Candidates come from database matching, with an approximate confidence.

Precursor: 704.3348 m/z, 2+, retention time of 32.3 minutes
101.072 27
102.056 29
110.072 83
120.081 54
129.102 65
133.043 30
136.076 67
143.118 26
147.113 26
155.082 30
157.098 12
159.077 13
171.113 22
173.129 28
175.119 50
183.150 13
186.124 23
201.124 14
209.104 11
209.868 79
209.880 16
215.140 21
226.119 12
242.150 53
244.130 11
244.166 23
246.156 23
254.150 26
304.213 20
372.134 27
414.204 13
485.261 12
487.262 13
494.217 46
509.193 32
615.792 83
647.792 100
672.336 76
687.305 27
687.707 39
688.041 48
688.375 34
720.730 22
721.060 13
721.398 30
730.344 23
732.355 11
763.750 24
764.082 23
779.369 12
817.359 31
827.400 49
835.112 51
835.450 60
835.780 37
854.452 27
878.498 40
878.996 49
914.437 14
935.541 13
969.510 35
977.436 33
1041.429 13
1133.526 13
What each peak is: 175.119: y_1 | 246.156: y_2 | 779.369: y_7 | 1041.429: y_9 | 647.792: y_12²⁺ | 977.436: y_9-CH4SO | 1133.526: y_11-CH4SO | 615.792: y_12-CH4SO²⁺ | 183.150: a_2 | 672.336: parent-CH4SO²⁺ | 102.056: imm. E
Candidate: LPGVDM(ox)SAVM(ox)EAR
Estimated probability: 90%
Elemental formula: C57H98N16O21S2
Mass error: +1.2 ppm
Share of listed intensity explained: 21%
Bonds covered: 5 of 12
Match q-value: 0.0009
Taxon: Cupriavidus necator

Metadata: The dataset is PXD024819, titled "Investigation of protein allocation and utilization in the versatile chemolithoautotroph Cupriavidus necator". Sampled organism(s): Cupriavidus necator H16. Experimental condition: strain: H16 (DSM 428); genome: GCA_000009285.2; material: whole cells; setting: chemostat steady state; medium: minimal medium, ammonium limitation (fructose carbon source); dilution rate: 0.25 per hour. Digestion was done with trypsin. Instrument: Q Exactive HF; fragmentation: HCD.